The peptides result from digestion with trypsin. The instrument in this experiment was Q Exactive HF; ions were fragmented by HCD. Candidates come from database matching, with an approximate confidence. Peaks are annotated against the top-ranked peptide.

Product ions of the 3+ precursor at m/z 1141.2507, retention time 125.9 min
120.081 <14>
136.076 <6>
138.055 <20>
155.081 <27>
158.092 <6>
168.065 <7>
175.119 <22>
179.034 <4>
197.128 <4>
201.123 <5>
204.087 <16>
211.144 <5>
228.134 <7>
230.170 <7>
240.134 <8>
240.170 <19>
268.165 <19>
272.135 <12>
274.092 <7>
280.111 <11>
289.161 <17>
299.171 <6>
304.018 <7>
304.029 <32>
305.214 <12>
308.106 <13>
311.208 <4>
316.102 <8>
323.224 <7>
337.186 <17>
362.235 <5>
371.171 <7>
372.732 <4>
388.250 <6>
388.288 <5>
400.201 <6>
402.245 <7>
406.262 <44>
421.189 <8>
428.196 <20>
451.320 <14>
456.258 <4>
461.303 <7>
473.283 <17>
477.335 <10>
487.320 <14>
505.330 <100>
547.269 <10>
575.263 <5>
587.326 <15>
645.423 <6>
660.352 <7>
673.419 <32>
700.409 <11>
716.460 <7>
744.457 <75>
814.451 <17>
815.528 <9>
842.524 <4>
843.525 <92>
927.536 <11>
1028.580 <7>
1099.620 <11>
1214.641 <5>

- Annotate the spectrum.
  120.081 → F immonium
155.081 → PG internal
158.092 → y_1-NH3
175.119 → y_1
197.128 → VP internal
201.123 → LS internal
228.134 → LN internal
240.134 → PAA internal
268.165 → VPA internal
272.135 → y_2-NH3
280.111 → C(cam)F-CO internal
289.161 → y_2
299.171 → LNA internal
305.214 → cleaved tag
308.106 → C(cam)F internal
402.245 → y_3
406.262 → b_1
421.189 → IC(cam)F internal
428.196 → PGIC(cam) internal
456.258 → y_4-NH3
473.283 → y_4
477.335 → a_2
487.320 → b_2-H2O
505.330 → b_2
575.263 → PGIC(cam)F internal
587.326 → y_5
645.423 → a_4
673.419 → b_4
700.409 → y_6
716.460 → a_5
744.457 → b_5
814.451 → y_7
815.528 → a_6
843.525 → b_6
927.536 → y_8
1028.580 → y_9
1099.620 → y_10
1214.641 → y_11

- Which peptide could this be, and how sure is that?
  (tmtpro)-TVPAAVPGIC(cam)FLSGGMSEEDATLNLNAINR
Estimated confidence: near certain, 99%

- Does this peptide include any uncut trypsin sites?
  The peptide contains none.